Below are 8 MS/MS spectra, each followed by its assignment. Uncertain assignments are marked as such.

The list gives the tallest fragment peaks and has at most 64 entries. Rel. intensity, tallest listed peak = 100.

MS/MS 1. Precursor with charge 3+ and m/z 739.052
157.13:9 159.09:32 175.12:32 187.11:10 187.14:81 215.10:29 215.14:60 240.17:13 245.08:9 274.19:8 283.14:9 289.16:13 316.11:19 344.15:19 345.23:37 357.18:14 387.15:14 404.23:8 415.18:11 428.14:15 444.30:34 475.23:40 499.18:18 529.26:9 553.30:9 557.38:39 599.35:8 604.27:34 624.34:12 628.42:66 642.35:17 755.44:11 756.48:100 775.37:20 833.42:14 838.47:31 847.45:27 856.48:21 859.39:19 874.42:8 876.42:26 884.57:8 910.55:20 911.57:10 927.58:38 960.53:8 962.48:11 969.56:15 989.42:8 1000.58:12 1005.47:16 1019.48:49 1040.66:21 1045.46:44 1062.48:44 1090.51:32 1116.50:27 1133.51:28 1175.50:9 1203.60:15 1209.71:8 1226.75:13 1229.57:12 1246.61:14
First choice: VDEAASADTEWLK[Carbamyl]QAIVAVR
Conf.: strong
Modifications: carbamylation on K13; Share of listed intensity explained: 39%
Fragment ions: imm. W (159.09), y1 (175.12), a2 (187.11), b2 (215.10), y2 (274.19), internal DEA (316.11), b3 (344.15), y3 (345.23), internal DEAA (387.15), b4 (415.18), y4 (444.30), y5 (557.38), y6 (628.42), y7 (756.48), y8-NH3 (910.55), y8 (927.58), b18-H2O^2 (962.48), y9 (1040.66), b11 (1175.50), y10-NH3 (1209.71), y10 (1226.75)

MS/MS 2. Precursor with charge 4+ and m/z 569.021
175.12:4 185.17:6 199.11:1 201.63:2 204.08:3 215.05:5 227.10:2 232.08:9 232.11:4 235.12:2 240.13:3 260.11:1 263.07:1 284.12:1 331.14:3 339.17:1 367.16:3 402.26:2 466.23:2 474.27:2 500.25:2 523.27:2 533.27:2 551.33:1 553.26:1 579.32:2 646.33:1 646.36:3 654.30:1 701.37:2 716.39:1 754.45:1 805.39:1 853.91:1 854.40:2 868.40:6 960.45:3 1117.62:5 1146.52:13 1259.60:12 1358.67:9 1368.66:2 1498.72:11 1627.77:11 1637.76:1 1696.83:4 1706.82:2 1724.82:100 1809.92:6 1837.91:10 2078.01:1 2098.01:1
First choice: AC[Carbamidomethyl]VIPEGM[Carbamidomethyl]VIGENAEEDARR
Conf.: weak
Not ruled out: AC[Carbamidomethyl]VIPE[Carbamidomethyl]GMVIGENAEEDARR [very weak]
Same sequence; the site is what is uncertain.
Fragment ions (first sequence): y1 (175.12), y3^2 (201.63), a2 (204.08), b2 (232.08), internal PEG (284.12), b3 (331.14), y3 (402.26), b5-H2O (523.27), y5 (646.33), y8 (960.45), y10 (1146.52), y11 (1259.60), y12 (1358.67)

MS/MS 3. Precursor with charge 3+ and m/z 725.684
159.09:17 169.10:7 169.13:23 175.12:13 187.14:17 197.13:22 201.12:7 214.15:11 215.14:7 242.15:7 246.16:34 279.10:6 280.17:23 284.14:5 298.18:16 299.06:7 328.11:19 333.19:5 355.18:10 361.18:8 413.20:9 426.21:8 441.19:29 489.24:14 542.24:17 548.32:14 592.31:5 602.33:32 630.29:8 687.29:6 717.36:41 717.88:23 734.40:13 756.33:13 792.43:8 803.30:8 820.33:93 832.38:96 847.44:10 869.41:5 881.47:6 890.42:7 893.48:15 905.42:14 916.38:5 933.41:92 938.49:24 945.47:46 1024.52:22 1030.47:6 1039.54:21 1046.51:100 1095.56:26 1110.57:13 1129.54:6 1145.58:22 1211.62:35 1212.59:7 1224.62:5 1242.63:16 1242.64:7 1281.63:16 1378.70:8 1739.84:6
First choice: [Carbamyl]-M[Oxidation]HITYDLPVTIDDIQDAR
Conf.: moderate
Not ruled out: [Carbamyl]-MH[Oxidation]ITYDLPVTIDDIQDAR [very weak]
Same sequence; the site is what is uncertain.
Source protein: L-threonine dehydratase catabolic TdcB (tdcB, A0A7H8UFS6); Position in protein: 1-18
Fragment ions (first sequence): internal PV-CO (169.13), y1 (175.12), internal IT-CO (187.14), internal PV (197.13), internal VT (201.12), internal IQ-CO (214.15), internal IT (215.14), internal IQ (242.15), y2 (246.16), internal YD (279.10), internal PVT-H2O (280.17), internal PVT (298.18), b2 (328.11), y3 (361.18), a3 (413.20), b3 (441.19), y4 (489.24), b4 (542.24), y5 (602.33), b5-H2O (687.29), y6 (717.36), b6-CH4SO (756.33), b6 (820.33), y7 (832.38), b7-CH4SO (869.41), a7 (905.42), b7 (933.41), y8 (945.47), b8 (1030.47), y9 (1046.51), b9 (1129.54), y10 (1145.58), y11-H2O (1224.62), y11 (1242.63)

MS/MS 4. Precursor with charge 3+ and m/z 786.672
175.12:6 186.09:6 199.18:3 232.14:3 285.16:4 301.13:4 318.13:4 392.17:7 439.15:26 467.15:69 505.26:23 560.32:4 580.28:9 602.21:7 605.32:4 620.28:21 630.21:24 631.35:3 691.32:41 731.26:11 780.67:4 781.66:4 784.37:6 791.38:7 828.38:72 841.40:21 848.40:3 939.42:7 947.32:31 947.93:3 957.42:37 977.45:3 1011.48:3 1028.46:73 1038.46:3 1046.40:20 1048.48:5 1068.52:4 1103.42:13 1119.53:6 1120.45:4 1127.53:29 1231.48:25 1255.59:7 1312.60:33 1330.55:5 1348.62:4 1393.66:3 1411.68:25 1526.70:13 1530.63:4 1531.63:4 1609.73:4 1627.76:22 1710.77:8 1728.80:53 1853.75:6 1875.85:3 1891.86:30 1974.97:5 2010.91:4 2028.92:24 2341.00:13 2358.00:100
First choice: C[Pyro-carbamidomethyl]WHYTTDVGQVAEHADIC[Carbamidomethyl]GR
Conf.: moderate
Fragment ions: y1 (175.12), internal GQ (186.09), y2 (232.14), internal VGQ (285.16), internal HY (301.13), internal TTD (318.13), y3 (392.17), a3 (439.15), b3 (467.15), y4 (505.26), y5 (620.28), b4 (630.21), y6 (691.32), b5 (731.26), precursor-H2O^3 (780.67), y7 (828.38), y8-H2O (939.42), y8 (957.42), y9 (1028.46), b8 (1046.40), b9 (1103.42), y10 (1127.53), b10 (1231.48), y11 (1255.59), y12 (1312.60), b11 (1330.55), y13-H2O (1393.66), y13 (1411.68), y14 (1526.70), b13 (1530.63), b13 13C (1531.63), y15-H2O (1609.73), y15 (1627.76), y16-H2O (1710.77), y16 (1728.80), b16 (1853.75), y17 (1891.86), y18-H2O (2010.91), y18 (2028.92), precursor (2358.00)

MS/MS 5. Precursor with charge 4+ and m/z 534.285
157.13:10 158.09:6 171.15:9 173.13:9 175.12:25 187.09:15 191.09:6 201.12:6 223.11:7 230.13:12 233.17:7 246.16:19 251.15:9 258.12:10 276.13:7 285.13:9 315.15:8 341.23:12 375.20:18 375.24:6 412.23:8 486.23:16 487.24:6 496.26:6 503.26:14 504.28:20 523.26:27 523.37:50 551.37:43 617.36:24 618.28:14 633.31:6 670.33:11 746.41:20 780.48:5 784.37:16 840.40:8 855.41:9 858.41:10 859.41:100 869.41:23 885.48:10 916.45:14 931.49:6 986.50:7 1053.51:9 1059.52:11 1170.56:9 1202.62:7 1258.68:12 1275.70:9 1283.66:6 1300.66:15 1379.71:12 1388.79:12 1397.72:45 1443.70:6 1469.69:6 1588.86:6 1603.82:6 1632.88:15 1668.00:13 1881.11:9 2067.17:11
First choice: ALRPLPDK[Carbamyl]FHGLQDQEAR
Conf.: strong
Modifications: carbamylation on K8; Share of listed intensity explained: 32%
Fragment ions: a2 (157.13), y1-NH3 (158.09), y1 (175.12), y2 (246.16), b3 (341.23), y3 (375.20), y4-NH3 (486.23), y4 (503.26), a5 (523.37), b5 (551.37), y5 (618.28), y8 (916.45), y9 (1053.51), b11-NH3 (1258.68), b11 (1275.70), b12 (1388.79), y12-NH3 (1469.69)

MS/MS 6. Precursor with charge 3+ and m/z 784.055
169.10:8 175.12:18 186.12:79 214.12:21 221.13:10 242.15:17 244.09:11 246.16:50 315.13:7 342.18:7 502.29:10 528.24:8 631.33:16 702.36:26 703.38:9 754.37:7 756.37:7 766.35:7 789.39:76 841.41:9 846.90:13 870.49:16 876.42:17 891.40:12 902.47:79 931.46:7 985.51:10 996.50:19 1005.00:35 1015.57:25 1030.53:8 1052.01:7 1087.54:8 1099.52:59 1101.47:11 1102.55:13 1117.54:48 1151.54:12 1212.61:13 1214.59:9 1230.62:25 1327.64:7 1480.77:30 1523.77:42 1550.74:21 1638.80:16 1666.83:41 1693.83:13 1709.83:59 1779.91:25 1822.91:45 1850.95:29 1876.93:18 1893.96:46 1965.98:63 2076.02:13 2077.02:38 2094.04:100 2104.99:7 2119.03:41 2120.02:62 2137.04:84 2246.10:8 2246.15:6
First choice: no confident match

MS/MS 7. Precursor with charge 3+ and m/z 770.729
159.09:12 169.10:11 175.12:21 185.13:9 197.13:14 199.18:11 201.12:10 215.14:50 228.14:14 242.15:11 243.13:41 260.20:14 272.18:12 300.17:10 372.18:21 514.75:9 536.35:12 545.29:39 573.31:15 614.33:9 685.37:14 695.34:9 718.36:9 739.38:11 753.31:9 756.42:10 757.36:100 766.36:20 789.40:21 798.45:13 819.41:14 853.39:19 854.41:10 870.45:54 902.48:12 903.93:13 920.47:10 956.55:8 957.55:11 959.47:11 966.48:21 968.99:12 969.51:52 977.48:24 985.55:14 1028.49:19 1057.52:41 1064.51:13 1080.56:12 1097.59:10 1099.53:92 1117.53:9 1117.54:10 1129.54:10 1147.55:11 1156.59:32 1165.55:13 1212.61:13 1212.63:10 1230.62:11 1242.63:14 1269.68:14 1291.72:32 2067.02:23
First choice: AEEEADKAIAALQVIPDSPWR via the M+1 peak
Conf.: weak
Not ruled out: AEEEADKAIAAIQVIPDSPWR via the M+1 peak [weak]
Leucine and isoleucine cannot be told apart here.
Fragment ions (first sequence): imm. W (159.09), y1 (175.12), b10^2 (514.75), y4 (545.29), y6 (757.36), y7 (870.45), b19-NH3^2 (966.48), y8 (969.51), b10 (1028.49), y9-NH3 (1080.56), y9 (1097.59), b11 (1099.53), b12 (1212.61)

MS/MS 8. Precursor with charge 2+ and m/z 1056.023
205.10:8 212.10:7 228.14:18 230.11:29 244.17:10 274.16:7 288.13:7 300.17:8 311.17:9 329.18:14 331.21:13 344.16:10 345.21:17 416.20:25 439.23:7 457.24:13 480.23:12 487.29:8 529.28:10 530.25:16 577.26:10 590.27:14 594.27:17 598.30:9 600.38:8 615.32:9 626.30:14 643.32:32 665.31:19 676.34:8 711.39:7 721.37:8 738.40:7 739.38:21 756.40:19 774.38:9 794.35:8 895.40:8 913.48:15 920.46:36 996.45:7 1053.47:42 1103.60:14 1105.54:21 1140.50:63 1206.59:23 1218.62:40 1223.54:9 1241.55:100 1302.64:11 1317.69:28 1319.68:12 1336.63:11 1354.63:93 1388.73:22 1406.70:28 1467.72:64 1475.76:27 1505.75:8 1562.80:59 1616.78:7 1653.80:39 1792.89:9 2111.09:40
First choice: GFTQLSSATDSTSEVLAATPK
Conf.: strong
Modifications: none; Share of listed intensity explained: 16%; Source protein: Phage tail protein (EGK68_22945, A0A3R9B0I0); Position in protein: 175-195
Fragment ions: b2 (205.10), y2 (244.17), b3-H2O (288.13), y3 (345.21), b4-H2O (416.20), y5 (487.29), b5-H2O (529.28), y6 (600.38), b7 (721.37), y15^2 (739.38), b8-H2O (774.38), y11 (1103.60), y12 (1218.62), y13-NH3 (1302.64), y13 (1319.68)

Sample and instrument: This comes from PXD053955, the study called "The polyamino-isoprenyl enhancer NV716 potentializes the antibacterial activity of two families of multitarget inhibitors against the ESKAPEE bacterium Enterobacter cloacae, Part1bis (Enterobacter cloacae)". The origin of the sample is Enterobacter cloacae. Digestion: trypsin. Source instrument: Q Exactive Plus. Peaks come from MaxQuant's processed lists, in which most multiply charged fragments are given as 1+.